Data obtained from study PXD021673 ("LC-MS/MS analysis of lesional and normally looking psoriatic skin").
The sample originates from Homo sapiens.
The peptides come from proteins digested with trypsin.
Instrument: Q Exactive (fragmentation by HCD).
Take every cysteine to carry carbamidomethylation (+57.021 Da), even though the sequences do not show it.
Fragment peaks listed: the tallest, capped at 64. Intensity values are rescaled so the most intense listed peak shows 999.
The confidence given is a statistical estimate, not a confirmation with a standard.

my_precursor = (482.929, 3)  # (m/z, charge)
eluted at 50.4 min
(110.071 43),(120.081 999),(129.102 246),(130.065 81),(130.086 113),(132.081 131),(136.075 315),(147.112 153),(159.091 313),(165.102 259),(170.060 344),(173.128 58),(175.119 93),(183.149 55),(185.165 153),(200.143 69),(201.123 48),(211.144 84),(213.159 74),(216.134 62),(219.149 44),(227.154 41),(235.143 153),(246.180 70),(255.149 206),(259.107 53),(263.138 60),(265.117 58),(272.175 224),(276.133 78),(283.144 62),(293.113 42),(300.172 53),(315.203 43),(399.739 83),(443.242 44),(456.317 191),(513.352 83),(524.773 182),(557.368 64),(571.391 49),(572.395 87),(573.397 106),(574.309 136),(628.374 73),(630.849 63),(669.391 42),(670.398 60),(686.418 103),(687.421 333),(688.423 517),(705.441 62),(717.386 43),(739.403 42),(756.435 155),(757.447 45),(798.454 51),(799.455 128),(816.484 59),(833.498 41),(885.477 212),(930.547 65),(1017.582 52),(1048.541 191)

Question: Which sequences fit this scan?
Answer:
  WLVYEQDRPLK: near certain, 99%

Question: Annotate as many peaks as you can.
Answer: 129.102 (y1-H2O), 130.086 (y1-NH3), 136.075 (imm. Y), 147.112 (y1), 159.091 (imm. W), 272.175 (a2), 300.172 (b2), 443.242 (y7++), 513.352 (y4), 524.773 (y8++), 574.309 (y9++), 628.374 (y5), 630.849 (y10++), 739.403 (y6-NH3), 756.435 (y6), 885.477 (y7), 1048.541 (y8)

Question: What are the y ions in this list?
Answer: y1, y4, y5, y6, y7, y8, y9 and y10.